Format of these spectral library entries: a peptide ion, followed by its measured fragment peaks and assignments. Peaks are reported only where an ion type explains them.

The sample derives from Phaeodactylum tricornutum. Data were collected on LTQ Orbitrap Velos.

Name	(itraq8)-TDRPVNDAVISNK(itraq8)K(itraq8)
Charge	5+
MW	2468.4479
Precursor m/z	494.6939
M/Z,height,Annotation
1174.625,3,b8 isotope
1173.606,3,b8
1102.581,3,b7
693.388,3,b10++
648.925,7,y6++
636.845,53,b9++
599.389,34,y5++
590.878,3,y5-NH3++
590.388,2,y5-H2O++
587.310,91,b8++
551.792,100,b7++
543.278,3,b7-NH3++
542.848,49,y4++
521.283,2,b2
499.332,14,y3++
451.315,26,y1
442.310,11,y2++
437.256,2,b5++
426.202,2,int. PVND
305.216,6,cleaved tag
202.083,2,int. SN
//
Probability correct: 99%

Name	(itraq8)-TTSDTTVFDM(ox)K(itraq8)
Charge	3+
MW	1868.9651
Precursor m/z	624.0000
M/Z,height,Annotation
1272.625,6,b9
1157.588,11,b8
1010.529,60,b7
992.519,25,b7-H2O
959.515,16,y5
911.460,89,b6
893.450,92,b6-H2O
860.447,100,y4
842.434,8,y4-H2O
810.412,33,b5
796.448,38,y4-CH4SO
792.402,13,b5-H2O
713.379,77,y3
709.364,31,b4
649.381,26,y3-CH4SO
602.662,17,parent-CH4SO+++
598.350,46,y2
594.339,7,b3
534.351,15,y2-CH4SO
507.304,8,b2
480.258,9,y5++
451.314,62,y1
430.726,50,y4++
410.138,5,int. FDM(ox)
406.260,7,b1
357.192,19,y3++
305.215,11,cleaved tag
299.679,13,y2++
263.103,9,int. FD
263.070,6,int. DM(ox)
201.124,7,int. TV
173.129,4,int. TV-CO
//
Probability correct: 99%